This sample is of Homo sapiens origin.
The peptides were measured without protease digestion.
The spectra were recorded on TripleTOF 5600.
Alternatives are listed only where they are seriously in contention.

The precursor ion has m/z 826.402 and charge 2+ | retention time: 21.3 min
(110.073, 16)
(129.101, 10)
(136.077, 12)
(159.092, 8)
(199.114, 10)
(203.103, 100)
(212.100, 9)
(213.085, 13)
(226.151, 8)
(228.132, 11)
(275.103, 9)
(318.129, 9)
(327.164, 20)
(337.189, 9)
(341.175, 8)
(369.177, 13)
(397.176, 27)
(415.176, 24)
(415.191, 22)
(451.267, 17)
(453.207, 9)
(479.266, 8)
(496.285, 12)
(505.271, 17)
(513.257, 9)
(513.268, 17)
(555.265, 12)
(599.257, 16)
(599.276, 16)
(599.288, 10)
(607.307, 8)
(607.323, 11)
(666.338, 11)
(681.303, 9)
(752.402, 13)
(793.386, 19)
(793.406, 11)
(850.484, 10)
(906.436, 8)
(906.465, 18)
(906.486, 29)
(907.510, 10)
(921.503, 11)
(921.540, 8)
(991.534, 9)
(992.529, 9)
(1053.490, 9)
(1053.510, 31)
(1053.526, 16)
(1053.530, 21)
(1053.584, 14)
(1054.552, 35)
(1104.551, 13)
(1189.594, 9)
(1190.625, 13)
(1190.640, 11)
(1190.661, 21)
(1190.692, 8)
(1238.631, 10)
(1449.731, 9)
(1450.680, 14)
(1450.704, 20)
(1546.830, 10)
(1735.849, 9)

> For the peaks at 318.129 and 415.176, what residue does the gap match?
Observed 97.047, residue mass 97.053, matched to proline (P).

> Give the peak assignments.
y2 203.103, y3 318.129, y4 415.176, y6 599.276, b4 479.266, b5 607.323, b7 793.386, b8 906.465, b9 1053.530, y4-H2O 397.176, a4 451.267, immonium H 110.073

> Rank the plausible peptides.
  LLDHQGELFPSPDPS	near certain, 99%